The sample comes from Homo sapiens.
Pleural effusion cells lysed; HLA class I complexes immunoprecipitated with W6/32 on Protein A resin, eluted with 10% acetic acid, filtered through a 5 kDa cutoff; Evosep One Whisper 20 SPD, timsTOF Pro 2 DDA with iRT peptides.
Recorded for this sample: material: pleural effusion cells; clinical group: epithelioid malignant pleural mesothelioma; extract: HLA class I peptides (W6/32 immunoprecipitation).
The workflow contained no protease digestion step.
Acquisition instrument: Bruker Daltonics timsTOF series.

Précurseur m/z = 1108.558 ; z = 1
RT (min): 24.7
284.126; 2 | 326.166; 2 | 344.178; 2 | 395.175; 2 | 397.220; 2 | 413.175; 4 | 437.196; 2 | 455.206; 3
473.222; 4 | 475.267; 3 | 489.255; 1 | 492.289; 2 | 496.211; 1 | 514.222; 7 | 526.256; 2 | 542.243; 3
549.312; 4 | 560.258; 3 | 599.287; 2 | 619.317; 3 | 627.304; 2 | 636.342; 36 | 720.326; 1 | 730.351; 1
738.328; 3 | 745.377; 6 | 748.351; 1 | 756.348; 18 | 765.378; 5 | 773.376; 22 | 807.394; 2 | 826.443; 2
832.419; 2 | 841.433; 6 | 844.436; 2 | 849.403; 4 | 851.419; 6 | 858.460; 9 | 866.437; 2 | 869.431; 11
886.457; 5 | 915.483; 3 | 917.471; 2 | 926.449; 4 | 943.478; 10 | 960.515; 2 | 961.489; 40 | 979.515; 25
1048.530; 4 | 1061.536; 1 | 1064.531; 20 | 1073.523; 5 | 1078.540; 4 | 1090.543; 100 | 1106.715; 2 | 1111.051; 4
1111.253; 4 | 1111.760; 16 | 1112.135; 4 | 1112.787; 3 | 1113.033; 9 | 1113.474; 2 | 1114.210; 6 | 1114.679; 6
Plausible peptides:
1) EITESGRIGF, probability 0.99
Modifications: none
Elemental formula: C48H77N13O17
Explained intensity: 59%
Bond coverage: 9 of 9
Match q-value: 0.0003
Order not fixed by the main ion series: none
Ion assignments: 344.178 -> b3, 473.222 -> b4, 492.289 -> y4, 542.243 -> b5-H2O, 549.312 -> y5, 560.258 -> b5, 619.317 -> y6-NH3, 636.342 -> y6, 745.377 -> a7, 748.351 -> y7-NH3, 756.348 -> b7-NH3, 765.378 -> y7, 773.376 -> b7, 849.403 -> y8-NH3, 858.460 -> a8, 866.437 -> y8, 869.431 -> b8-NH3, 886.457 -> b8, 915.483 -> a9, 926.449 -> b9-NH3, 943.478 -> b9, 979.515 -> y9, 1090.543 -> prec-H2O